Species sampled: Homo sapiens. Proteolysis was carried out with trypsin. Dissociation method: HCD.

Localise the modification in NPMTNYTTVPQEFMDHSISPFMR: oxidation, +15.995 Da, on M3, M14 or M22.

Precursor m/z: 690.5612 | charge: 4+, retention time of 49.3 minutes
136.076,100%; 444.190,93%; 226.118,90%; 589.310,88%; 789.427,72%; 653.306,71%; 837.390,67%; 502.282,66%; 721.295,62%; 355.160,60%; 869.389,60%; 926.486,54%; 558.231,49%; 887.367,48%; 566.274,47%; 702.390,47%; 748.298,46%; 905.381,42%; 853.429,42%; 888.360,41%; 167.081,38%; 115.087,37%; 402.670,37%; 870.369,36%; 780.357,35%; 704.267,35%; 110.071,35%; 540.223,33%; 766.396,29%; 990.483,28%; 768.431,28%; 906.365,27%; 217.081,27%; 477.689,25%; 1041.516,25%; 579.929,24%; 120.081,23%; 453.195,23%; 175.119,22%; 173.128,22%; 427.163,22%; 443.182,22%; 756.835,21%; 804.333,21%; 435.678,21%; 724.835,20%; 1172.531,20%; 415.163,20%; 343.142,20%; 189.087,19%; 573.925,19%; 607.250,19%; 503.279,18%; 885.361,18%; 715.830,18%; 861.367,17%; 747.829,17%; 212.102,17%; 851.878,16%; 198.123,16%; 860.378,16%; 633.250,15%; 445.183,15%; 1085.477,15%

With the modification at M22, the peptide reads NPMTNYTTVPQEFMDHSISPFM[Oxidation]R. Fits M22, not M14: y4 at 566.274, y5 at 653.306 and y7 at 853.429. Looking at b4 at 444.190, y5 at 653.306 and b6 at 721.295, the match is with M22, not with M3.

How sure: very high
Marked peaks:
136.08  Y immonium
444.19  b4
226.12  int(PQ)
589.31  y5-CH4SO
789.43  y7-CH4SO
653.31  y5
837.39  y14-CH4SO²⁺
721.30  b6
355.16  int(PQE)
869.39  y14²⁺
926.49  y8-CH4SO
558.23  b5
566.27  y4
702.39  y6-CH4SO
748.30  int(PQEFMD)
905.38  b8-H2O
853.43  y7
704.27  b6-NH3
110.07  H immonium
540.22  b5-H2O
766.40  y6
990.48  y8
906.37  b8-NH3
1041.52  y9-CH4SO
579.93  y14³⁺
120.08  F immonium
175.12  y1
427.16  b4-NH3
756.84  y12²⁺
804.33  b7-H2O
724.84  y12-CH4SO²⁺
343.14  b3
607.25  int(PMTNY)
747.83  y12-H2O²⁺
212.10  b2
198.12  int(PQ-CO)
860.38  y14-H2O²⁺